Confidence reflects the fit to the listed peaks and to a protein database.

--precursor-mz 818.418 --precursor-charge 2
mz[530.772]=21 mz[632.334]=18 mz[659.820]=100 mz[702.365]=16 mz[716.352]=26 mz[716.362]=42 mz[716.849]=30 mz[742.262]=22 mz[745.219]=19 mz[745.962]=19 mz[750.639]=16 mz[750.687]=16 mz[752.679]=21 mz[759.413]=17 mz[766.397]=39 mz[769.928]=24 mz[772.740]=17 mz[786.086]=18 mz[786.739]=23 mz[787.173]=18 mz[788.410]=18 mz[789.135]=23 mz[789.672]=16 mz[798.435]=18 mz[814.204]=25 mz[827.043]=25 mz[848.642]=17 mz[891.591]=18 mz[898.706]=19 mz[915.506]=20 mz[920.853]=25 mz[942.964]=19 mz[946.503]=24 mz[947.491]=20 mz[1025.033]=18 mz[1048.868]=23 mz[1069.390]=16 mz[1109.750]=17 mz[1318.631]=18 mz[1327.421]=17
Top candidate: RESPLSLYNEELVS
How sure: 0.90
Not ruled out: none
Chemical formula: C71H114N18O26 | Monoisotopic mass: 1634.8152 Da | Share of listed intensity explained: 22% | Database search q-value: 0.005 | Protein match: Argininosuccinate synthase (Ass1, P16460) | Location: 363-376 | Organism: Mus musculus | Measured neutral mass: 1634.821 Da | Residues the ladder does not order: R1-Y8, V13-S14
Assigned peaks:
mz,ion
946.503,b8
530.772,b9^2
1318.631,b11
659.820,b11^2
716.362,b12^2

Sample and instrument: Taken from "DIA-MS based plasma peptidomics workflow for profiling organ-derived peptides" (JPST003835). Organism: Mus musculus. Sample details: material: liver; extract: endogenous peptide extract. Measurement was carried out with no protease digestion. Instrument of acquisition: timsTOF HT.